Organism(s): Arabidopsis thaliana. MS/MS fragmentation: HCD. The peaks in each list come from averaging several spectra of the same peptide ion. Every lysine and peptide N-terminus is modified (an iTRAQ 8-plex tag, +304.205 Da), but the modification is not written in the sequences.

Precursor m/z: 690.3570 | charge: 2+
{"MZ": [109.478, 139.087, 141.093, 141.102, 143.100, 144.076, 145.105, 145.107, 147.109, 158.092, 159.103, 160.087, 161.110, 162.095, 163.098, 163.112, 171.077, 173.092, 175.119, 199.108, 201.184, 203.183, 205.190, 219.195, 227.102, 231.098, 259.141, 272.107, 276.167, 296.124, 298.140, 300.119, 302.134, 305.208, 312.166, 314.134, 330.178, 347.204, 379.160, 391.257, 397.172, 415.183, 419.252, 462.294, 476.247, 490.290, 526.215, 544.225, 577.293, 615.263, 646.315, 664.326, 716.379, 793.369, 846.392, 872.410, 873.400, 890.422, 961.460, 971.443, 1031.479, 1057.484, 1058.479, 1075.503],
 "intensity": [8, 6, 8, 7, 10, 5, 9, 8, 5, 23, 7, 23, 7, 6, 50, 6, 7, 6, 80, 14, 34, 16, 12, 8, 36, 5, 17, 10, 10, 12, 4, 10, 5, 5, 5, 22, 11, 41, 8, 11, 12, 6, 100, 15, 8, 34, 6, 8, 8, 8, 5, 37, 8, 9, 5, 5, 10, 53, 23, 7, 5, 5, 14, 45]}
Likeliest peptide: NAPESTEATR
Estimated probability: 99%
Could also be: none
Calculated mass: 1378.6995 Da | Explained intensity: 62%
Peak labels:
y1-NH3	158.092
int. AT	173.092
y1	175.119
int. PE-CO	199.108
int. PE	227.102
int. TE	231.098
y2-NH3	259.141
y2	276.167
int. PES-H2O	296.124
int. APE	298.140
int. TEA	302.134
intact tag	305.208
int. PES	314.134
y3-NH3	330.178
y3	347.204
a1	391.257
int. PEST	415.183
b1	419.252
a2	462.294
y4	476.247
b2	490.290
int. PESTE	544.225
y5	577.293
int. PESTEA	615.263
y6-H2O	646.315
y6	664.326
y7	793.369
y8-H2O	872.410
y8-NH3	873.400
y8	890.422
y9	961.460